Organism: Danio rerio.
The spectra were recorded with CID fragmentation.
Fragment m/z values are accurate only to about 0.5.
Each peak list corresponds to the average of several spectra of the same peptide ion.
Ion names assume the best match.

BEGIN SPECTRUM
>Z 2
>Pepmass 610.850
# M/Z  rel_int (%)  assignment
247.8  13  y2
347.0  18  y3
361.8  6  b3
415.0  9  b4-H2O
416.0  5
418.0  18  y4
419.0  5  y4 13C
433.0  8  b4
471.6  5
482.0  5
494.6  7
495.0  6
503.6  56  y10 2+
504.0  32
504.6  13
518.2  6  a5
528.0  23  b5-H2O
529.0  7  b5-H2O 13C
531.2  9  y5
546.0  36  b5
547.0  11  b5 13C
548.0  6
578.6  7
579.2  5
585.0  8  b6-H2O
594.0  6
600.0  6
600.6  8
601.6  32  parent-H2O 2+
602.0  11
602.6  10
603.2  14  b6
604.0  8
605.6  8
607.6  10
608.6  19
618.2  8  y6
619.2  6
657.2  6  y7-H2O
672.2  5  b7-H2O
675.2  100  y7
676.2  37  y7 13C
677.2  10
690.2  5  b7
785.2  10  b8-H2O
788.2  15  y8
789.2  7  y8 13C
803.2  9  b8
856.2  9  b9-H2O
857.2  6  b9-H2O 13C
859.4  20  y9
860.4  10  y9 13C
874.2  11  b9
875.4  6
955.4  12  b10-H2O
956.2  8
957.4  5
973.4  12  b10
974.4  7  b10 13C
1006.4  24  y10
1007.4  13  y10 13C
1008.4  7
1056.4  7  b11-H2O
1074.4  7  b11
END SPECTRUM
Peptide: TLM(ox)ALGSIAVTK, probability 0.99
Modifications: oxidation on M3 | Chemical formula: C53H97N13O17S | Theoretical neutral mass: 1219.6846 Da | Explained intensity: 74% | Bond coverage: 10 of 11